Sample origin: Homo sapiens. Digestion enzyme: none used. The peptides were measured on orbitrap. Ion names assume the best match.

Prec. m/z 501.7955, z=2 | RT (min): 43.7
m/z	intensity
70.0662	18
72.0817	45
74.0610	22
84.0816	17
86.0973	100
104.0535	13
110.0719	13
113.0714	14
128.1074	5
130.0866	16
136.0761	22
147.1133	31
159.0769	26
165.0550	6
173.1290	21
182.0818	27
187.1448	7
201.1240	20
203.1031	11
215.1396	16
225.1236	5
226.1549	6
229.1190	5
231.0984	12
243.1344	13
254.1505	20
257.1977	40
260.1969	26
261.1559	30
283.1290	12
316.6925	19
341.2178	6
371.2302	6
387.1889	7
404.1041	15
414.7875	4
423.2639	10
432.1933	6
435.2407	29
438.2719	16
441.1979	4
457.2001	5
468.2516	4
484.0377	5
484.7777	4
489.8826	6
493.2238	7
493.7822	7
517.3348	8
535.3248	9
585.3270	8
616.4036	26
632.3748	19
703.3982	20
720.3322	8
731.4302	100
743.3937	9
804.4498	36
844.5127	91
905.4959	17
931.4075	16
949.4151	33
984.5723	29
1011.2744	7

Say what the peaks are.
imm V: 72.0817
imm T: 74.0610
imm K-NH3: 84.0816
imm L/I: 86.0973
y1-NH3: 130.0866
y1: 147.1133
b2: 159.0769
int(TI-CO): 187.1448
int(ID-CO): 201.1240
int(TI): 215.1396
int(EL-H2O): 225.1236
int(ID): 229.1190
int(EL): 243.1344
b3-H2O: 254.1505
y2: 260.1969
y3-H2O: 371.2302
b4: 387.1889
y4: 517.3348
y5: 616.4036
y6: 731.4302
b7: 743.3937
y7: 844.5127

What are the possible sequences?
GTIDVKELK (prob. 0.99)